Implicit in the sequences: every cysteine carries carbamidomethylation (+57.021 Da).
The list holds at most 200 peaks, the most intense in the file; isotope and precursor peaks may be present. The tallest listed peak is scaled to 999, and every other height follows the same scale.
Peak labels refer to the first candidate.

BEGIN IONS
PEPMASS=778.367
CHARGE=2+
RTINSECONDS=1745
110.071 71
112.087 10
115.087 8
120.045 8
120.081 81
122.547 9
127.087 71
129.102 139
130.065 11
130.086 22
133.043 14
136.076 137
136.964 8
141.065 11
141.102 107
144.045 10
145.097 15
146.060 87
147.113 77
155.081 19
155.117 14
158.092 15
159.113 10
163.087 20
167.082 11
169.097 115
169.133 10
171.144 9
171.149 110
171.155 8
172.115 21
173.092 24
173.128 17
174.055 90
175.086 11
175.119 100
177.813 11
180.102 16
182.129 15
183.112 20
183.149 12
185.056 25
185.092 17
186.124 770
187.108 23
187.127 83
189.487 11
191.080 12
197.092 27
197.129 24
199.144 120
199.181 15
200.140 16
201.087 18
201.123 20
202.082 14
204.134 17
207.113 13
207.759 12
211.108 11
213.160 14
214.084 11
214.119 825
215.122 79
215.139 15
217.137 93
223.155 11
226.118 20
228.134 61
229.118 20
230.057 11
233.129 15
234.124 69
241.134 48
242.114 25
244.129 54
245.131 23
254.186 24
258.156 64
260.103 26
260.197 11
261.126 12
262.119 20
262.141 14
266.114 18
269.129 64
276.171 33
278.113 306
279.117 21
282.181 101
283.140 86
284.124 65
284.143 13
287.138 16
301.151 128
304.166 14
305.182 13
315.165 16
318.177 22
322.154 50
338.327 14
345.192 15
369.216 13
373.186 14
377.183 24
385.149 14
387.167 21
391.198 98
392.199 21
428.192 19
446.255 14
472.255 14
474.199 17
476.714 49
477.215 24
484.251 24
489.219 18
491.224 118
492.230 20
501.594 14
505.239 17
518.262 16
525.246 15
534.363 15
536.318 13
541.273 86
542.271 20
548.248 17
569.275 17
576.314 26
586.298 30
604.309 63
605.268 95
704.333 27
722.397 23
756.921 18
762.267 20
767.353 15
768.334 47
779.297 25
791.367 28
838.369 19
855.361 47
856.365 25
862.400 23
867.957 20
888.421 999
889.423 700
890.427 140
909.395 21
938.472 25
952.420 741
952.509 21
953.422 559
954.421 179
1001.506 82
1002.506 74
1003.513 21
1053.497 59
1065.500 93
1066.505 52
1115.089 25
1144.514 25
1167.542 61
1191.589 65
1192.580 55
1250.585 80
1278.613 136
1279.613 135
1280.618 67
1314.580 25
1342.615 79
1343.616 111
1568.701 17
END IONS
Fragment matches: 175.119 y1 +R | 322.154 y2 +M[+15.9949] | 548.248 y4 +PE | 605.268 y5 +G | 768.334 y6 +Y | 855.361 y7 +S | 428.192 y7++ | 952.420 y8 +P | 476.714 y8++ | 1065.500 y9 +L | 1342.615 y11 +SW[+3.9949] | 214.119 b2 +NV | 301.151 b3 +S | 491.224 b4 +W[+3.9949] | 604.309 b5 +L | 158.092 y1-NH3 | 258.156 y2-CH4SO | 484.251 y4-CH4SO | 541.273 y5-CH4SO | 704.333 y6-CH4SO | 791.367 y7-CH4SO | 888.421 y8-CH4SO | 1001.506 y9-CH4SO | 1278.613 y11-CH4SO | 197.092 b2-NH3 | 283.140 b3-H2O | 284.124 b3-NH3 | 474.199 b4-NH3 | 586.298 b5-H2O | 186.124 a2 | 576.314 a5 | 127.087 GP-CO internal | 155.081 GP internal | 159.113 VS-CO internal | 167.082 PS-H2O internal | 169.097 VS-H2O internal | 185.092 PS internal | 187.108 VS internal | 260.103 SW[+3.9949]-H2O internal | 276.171 W[+3.9949]L-CO internal | 278.113 SW[+3.9949] internal | 304.166 W[+3.9949]L internal | 373.186 SW[+3.9949]L-H2O internal | 377.183 VSW[+3.9949] internal | 391.198 SW[+3.9949]L internal | 112.087 imm(R-NH3) | 136.076 imm(Y) | 187.127 a2 13C | 215.122 b2 13C | 279.117 SW[+3.9949] internal 13C | 284.143 b3-H2O 13C | 392.199 SW[+3.9949]L internal 13C | 477.215 y8++ 13C | 492.230 b4 13C | 542.271 y5-CH4SO 13C | 856.365 y7 13C | 889.423 y8-CH4SO 13C | 890.427 y8-CH4SO 13C2 | 953.422 y8 13C | 954.421 y8 13C2 | 1002.506 y9-CH4SO 13C | 1003.513 y9-CH4SO 13C2 | 1066.505 y9 13C | 1279.613 y11-CH4SO 13C | 1280.618 y11-CH4SO 13C2 | 1343.616 y11 13C
Rank 1: NVSW[+3.9949]LPSYGPEM[+15.9949]R [fairly high]
Elemental formula: C68H102N18O22S
Calculated mass: 1554.7137 Da
Bond coverage: 10 of 12
Source protein: Pyruvate/ketoisovalerate oxidoreductase, catalytic domain-containing protein (Cthe_0864, A3DDR9)
Location: 33-45
Protein's organism: Acetivibrio thermocellus
Precursor neutral mass: 1554.719 Da

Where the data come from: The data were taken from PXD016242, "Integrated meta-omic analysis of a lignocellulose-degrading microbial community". Sample conditions: organism: SEM1b microbial consortium (Ruminiclostridium thermocellum, Coprothermobacter proteolyticus, Methanothermobacter thermautotrophicus and others); material: cells from culture; medium: spruce cellulose medium; time: 13 h. The peptides come from proteins digested with trypsin. Precursors were fragmented using HCD; instrument: Q Exactive.